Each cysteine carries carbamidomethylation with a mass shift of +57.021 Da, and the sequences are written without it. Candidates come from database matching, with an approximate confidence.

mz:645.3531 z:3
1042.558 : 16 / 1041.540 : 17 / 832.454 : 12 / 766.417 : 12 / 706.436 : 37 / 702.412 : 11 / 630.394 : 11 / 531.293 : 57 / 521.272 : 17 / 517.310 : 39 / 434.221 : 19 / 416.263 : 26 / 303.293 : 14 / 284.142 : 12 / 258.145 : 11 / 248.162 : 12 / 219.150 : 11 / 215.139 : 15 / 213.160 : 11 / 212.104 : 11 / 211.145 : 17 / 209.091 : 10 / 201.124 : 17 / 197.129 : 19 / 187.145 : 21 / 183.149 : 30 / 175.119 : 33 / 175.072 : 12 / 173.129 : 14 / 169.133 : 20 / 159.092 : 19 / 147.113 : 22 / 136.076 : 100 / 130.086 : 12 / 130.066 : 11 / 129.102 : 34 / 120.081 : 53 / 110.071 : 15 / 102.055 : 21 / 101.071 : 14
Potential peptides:
1. QPPLVTGISPNEGIPWTK (confidence 60%)
Explained peaks:
* 101.071 = a1
* 102.055 = E immonium
* 129.102 = y1-H2O
* 130.086 = y1-NH3
* 147.113 = y1
* 159.092 = W immonium
* 209.091 = b2-NH3
* 248.162 = y2
* 258.145 = int(VTG)
* 517.310 = b5-H2O
* 521.272 = y9^2
* 531.293 = y4
* 1041.540 = y9

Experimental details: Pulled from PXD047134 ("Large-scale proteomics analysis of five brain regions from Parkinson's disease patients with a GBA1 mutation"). The sample was prepared from Homo sapiens. The sample: material: brain tissue; clinical group: control. Digestion enzyme: trypsin. These are HCD spectra acquired on Q Exactive HF.